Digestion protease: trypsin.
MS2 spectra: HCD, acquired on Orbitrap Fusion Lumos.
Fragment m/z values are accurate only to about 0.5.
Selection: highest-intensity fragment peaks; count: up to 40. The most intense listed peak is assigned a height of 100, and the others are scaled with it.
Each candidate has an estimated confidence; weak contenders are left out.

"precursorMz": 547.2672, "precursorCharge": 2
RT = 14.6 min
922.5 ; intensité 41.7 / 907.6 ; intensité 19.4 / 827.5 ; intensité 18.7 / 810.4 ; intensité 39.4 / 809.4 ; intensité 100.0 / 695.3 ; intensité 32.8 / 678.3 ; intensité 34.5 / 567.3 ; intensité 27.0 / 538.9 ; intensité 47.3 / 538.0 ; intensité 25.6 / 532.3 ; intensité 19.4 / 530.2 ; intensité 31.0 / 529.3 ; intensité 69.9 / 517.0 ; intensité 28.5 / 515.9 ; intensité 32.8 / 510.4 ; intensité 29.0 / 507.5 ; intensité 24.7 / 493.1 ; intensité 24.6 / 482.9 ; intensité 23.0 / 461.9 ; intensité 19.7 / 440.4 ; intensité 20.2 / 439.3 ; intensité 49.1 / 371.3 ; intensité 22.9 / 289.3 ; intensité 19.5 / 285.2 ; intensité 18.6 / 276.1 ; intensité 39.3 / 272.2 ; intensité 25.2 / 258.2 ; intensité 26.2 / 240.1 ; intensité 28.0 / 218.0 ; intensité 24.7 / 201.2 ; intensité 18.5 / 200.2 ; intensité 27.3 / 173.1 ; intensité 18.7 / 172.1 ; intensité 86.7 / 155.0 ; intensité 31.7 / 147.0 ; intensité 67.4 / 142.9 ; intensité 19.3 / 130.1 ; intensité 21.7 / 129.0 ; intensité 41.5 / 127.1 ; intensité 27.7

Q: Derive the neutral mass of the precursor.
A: Take the m/z, subtract 1.00728, multiply what remains by 2, and you get 1092.520 Da.

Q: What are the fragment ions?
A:
- y1-H2O, 129.0
- y1, 147.0
- b2-NH3, 155.0
- b2, 172.1
- y2-H2O, 258.2
- y2, 276.1
- b3, 285.2
- y3, 439.3
- y3 13C, 440.4
- y7^2, 461.9
- y4, 567.3
- y5, 695.3
- y6, 809.4
- y6 13C, 810.4
- y7, 922.5

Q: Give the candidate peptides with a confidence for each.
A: GNLNQQYEK 99%

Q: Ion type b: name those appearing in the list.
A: b2 and b3.

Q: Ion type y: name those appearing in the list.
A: y1, y2, y3, y4, y5, y6 and y7.

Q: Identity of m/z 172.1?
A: That's b2 at m/z 172.1, in other words the first 2 residues (GN), charge 1+.